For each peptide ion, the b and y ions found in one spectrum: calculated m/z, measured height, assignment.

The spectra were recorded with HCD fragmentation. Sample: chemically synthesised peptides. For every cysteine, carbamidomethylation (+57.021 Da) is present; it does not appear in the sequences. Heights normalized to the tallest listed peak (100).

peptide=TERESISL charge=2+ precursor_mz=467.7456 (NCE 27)
-----
m/z 833.436 (I=1) y7
m/z 803.389 (I=53) b7
m/z 716.357 (I=100) b6
m/z 704.394 (I=7) y6
m/z 603.273 (I=23) b5
m/z 516.241 (I=3) b4
m/z 402.198 (I=15) b7++
m/z 387.199 (I=2) b3
m/z 358.682 (I=2) b6++
m/z 302.140 (I=2) b5++
m/z 231.098 (I=2) b2
m/z 219.134 (I=83) y2
m/z 132.102 (I=34) y1
-----

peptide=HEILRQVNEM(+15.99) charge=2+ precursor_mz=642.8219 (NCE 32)
-----
m/z 1147.578 (I=26) y9
m/z 1119.591 (I=10) b9
m/z 1018.535 (I=45) y8
m/z 990.548 (I=20) b8
m/z 905.451 (I=23) y7
m/z 876.505 (I=17) b7
m/z 792.367 (I=10) y6
m/z 777.437 (I=12) b6
m/z 649.378 (I=10) b5
m/z 560.299 (I=44) b9++
m/z 495.778 (I=34) b8++
m/z 493.277 (I=5) b4
m/z 438.756 (I=15) b7++
m/z 409.139 (I=6) y3
m/z 389.222 (I=12) b6++
m/z 380.193 (I=24) b3
m/z 325.193 (I=4) b5++
m/z 295.096 (I=3) y2
m/z 267.109 (I=100) b2
m/z 166.053 (I=42) y1
-----

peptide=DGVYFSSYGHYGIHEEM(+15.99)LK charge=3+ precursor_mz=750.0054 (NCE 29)
-----
m/z 1329.626 (I=4) y11
m/z 1272.604 (I=2) y10
m/z 1135.545 (I=12) y9
m/z 1038.480 (I=2) y17++
m/z 988.946 (I=66) y16++
m/z 972.482 (I=19) y8
m/z 915.460 (I=3) y7
m/z 907.414 (I=85) y15++
m/z 833.880 (I=100) y14++
m/z 802.376 (I=44) y6
m/z 790.364 (I=30) y13++
m/z 746.848 (I=20) y12++
m/z 667.278 (I=2) b12++
m/z 665.317 (I=30) y5
m/z 636.806 (I=12) y10++
m/z 582.256 (I=3) b5
m/z 568.276 (I=4) y9++
m/z 536.275 (I=10) y4
m/z 435.187 (I=12) b4
m/z 407.232 (I=8) y3
m/z 401.692 (I=7) y6++
m/z 272.124 (I=98) b3
m/z 260.197 (I=12) y2
m/z 173.056 (I=18) b2
m/z 147.113 (I=16) y1
-----

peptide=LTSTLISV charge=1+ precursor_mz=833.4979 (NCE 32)
-----
m/z 629.387 (I=13) b6
m/z 516.303 (I=98) b5
m/z 403.219 (I=100) b4
m/z 318.202 (I=9) y3
m/z 302.171 (I=42) b3
m/z 215.139 (I=77) b2
m/z 205.118 (I=19) y2
-----

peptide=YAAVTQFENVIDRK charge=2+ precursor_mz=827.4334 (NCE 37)
-----
m/z 1490.796 (I=2) y13
m/z 1419.759 (I=9) y12
m/z 1348.722 (I=12) y11
m/z 1249.654 (I=69) y10
m/z 1148.606 (I=26) y9
m/z 1020.547 (I=57) y8
m/z 873.479 (I=23) y7
m/z 744.436 (I=28) y6
m/z 674.865 (I=2) y11++
m/z 630.393 (I=8) y5
m/z 625.330 (I=10) y10++
m/z 531.325 (I=12) y4
m/z 510.777 (I=2) y8++
m/z 418.241 (I=9) y3
m/z 405.213 (I=6) b4
m/z 306.145 (I=87) b3
m/z 303.214 (I=40) y2
m/z 235.108 (I=100) b2
m/z 147.113 (I=7) y1
-----

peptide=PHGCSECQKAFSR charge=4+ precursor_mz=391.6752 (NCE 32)
-----
m/z 896.441 (I=5) y7
m/z 736.410 (I=13) y6
m/z 608.352 (I=54) y5
m/z 556.761 (I=10) y9++
m/z 539.203 (I=9) b5
m/z 513.245 (I=4) y8++
m/z 480.257 (I=100) y4
m/z 452.171 (I=17) b4
m/z 448.724 (I=32) y7++
m/z 409.219 (I=67) y3
m/z 304.679 (I=5) y5++
m/z 292.140 (I=20) b3
m/z 262.151 (I=36) y2
m/z 235.119 (I=72) b2
m/z 175.119 (I=30) y1
m/z 118.063 (I=3) b2++
-----

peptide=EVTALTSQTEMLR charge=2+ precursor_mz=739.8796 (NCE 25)
-----
m/z 1304.640 (I=3) b12
m/z 1250.641 (I=22) y11
m/z 1191.556 (I=3) b11
m/z 1149.593 (I=20) y10
m/z 1078.556 (I=32) y9
m/z 965.472 (I=100) y8
m/z 864.424 (I=53) y7
m/z 777.392 (I=12) y6
m/z 649.334 (I=12) y5
m/z 625.824 (I=9) y11++
m/z 615.335 (I=5) b6
m/z 548.286 (I=4) y4
m/z 539.782 (I=4) y9++
m/z 514.287 (I=11) b5
m/z 419.243 (I=6) y3
m/z 401.203 (I=17) b4
m/z 330.166 (I=10) b3
m/z 288.203 (I=5) y2
m/z 229.118 (I=11) b2
m/z 175.119 (I=7) y1
-----

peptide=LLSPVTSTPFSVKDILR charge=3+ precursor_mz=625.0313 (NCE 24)
-----
m/z 1074.631 (I=4) y9
m/z 880.501 (I=6) y16++
m/z 823.959 (I=100) y15++
m/z 780.443 (I=77) y14++
m/z 731.917 (I=14) y13++
m/z 682.383 (I=32) y12++
m/z 631.859 (I=12) y11++
m/z 588.343 (I=3) y10++
m/z 537.819 (I=4) y9++
m/z 516.314 (I=1) y4
m/z 510.329 (I=1) b5
m/z 401.287 (I=1) y3
m/z 314.207 (I=25) b3
m/z 227.175 (I=44) b2
-----

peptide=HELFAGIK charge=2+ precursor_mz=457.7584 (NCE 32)
-----
m/z 777.451 (I=54) y7
m/z 768.404 (I=11) b7
m/z 655.320 (I=94) b6
m/z 648.408 (I=55) y6
m/z 598.298 (I=14) b5
m/z 535.324 (I=23) y5
m/z 527.261 (I=28) b4
m/z 388.255 (I=30) y4
m/z 380.193 (I=28) b3
m/z 328.164 (I=2) b6++
m/z 317.218 (I=31) y3
m/z 299.653 (I=9) b5++
m/z 267.109 (I=93) b2
m/z 264.134 (I=2) b4++
m/z 260.197 (I=18) y2
m/z 147.113 (I=100) y1
-----